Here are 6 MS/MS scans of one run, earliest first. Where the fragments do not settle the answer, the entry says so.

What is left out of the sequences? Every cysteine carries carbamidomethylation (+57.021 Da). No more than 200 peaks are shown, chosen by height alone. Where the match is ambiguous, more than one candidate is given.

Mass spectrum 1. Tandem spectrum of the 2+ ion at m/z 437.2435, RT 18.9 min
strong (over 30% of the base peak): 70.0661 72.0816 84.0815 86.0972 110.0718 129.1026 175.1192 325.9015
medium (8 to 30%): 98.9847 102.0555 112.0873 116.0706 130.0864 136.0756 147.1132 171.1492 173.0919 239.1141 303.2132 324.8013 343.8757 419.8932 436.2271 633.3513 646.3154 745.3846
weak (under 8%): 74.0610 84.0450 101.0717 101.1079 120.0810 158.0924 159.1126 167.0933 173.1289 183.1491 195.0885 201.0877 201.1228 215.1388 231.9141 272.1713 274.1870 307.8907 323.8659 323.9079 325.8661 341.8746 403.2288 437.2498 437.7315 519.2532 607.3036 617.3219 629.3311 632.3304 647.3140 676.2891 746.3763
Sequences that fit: {"KVQDEVR": "more likely than not, 80%"}
Peak annotations: 72.0816 imm. V, 84.0450 imm. E-H2O, 84.0815 imm. K-NH3, 101.0717 imm. Q, 101.1079 a1, 102.0555 imm. E, 112.0873 imm. R-NH3, 158.0924 y1-NH3, 175.1192 y1, 274.1870 y2, 403.2288 y3, 646.3154 y5, 647.3140 y5 13C, 745.3846 y6

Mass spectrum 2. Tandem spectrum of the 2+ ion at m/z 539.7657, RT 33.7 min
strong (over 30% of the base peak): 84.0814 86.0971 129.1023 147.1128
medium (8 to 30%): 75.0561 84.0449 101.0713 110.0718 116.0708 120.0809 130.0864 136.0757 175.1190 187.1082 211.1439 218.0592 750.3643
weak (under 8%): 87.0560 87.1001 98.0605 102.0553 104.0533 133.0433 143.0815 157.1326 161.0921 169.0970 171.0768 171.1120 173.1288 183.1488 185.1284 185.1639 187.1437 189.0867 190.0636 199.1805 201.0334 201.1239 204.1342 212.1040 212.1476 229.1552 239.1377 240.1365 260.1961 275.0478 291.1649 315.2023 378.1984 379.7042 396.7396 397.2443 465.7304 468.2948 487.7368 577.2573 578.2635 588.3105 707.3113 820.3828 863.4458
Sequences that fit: unassigned

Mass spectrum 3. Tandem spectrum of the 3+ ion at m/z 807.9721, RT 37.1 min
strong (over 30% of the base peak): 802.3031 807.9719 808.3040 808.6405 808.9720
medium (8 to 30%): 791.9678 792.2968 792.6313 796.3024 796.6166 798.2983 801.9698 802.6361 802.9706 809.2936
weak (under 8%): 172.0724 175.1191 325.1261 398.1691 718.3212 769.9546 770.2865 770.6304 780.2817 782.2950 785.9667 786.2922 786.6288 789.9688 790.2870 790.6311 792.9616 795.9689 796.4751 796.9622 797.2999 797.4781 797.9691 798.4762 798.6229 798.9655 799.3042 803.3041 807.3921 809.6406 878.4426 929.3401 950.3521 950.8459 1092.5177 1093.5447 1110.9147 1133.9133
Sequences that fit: unknown

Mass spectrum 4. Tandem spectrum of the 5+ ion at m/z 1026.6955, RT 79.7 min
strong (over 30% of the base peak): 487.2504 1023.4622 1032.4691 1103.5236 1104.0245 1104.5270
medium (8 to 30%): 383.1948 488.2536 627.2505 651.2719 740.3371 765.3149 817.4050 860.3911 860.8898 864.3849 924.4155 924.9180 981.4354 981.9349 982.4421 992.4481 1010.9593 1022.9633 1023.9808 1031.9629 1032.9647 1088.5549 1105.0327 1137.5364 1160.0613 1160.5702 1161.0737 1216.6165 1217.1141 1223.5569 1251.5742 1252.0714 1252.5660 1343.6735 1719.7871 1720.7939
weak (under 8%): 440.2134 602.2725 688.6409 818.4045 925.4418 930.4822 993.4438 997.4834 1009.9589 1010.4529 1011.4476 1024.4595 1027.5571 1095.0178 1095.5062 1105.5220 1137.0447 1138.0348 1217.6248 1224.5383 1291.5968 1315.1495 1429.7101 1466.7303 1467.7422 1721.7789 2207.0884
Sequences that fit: no confident match

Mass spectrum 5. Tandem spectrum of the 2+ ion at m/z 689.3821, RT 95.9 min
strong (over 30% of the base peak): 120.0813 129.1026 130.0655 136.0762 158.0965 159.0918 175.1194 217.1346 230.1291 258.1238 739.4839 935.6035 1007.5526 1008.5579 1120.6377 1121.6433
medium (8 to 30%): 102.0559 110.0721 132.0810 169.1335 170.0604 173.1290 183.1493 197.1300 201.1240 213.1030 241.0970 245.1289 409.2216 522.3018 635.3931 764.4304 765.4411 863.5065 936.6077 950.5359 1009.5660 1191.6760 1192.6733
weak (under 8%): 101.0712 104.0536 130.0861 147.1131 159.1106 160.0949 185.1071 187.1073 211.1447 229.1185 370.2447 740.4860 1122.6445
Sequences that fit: {"WALGSVEILFSR": "almost certain, 98%"}
Peak annotations: 102.0559 imm. E, 120.0813 imm. F, 159.0918 imm. W, 160.0949 imm. W 13C, 175.1194 y1, 187.1073 int SV, 201.1240 int VE-CO, 229.1185 int VE, 230.1291 a2, 245.1289 y2-NH3, 258.1238 b2, 409.2216 y3, 522.3018 y4, 635.3931 y5, 764.4304 y6, 863.5065 y7, 950.5359 y8, 1007.5526 y9, 1008.5579 y9 13C, 1009.5660 y9 13C2, 1120.6377 y10, 1121.6433 y10 13C, 1122.6445 y10 13C2, 1191.6760 y11, 1192.6733 y11 13C

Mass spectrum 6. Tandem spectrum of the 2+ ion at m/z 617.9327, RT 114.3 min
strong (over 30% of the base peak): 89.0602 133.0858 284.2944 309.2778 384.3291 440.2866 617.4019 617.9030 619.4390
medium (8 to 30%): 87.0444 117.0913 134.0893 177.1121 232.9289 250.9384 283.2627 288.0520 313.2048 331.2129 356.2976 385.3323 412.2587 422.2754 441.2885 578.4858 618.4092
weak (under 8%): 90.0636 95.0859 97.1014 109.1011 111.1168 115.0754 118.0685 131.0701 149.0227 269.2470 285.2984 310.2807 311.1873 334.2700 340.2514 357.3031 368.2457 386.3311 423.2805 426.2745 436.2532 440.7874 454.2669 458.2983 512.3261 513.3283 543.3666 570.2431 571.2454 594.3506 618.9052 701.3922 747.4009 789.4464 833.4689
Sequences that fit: none found

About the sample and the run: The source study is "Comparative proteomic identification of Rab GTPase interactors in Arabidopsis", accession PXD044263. The sample was obtained from Arabidopsis thaliana. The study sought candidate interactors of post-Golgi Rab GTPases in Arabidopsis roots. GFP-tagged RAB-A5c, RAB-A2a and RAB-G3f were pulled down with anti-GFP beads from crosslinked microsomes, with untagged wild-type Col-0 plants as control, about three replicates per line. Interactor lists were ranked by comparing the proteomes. Experimental condition: strain: Col-0; material: roots; treatment: naphthyl acetic acid; dose: 5 µM; time: 3 days after treatment (17 days growth); medium: 0.3x Murashige and Skoog, 1% sucrose, liquid; extract: anti-GFP co-immunoprecipitation of crosslinked microsomes. Proteins were proteolysed with trypsin. Acquired on Q Exactive.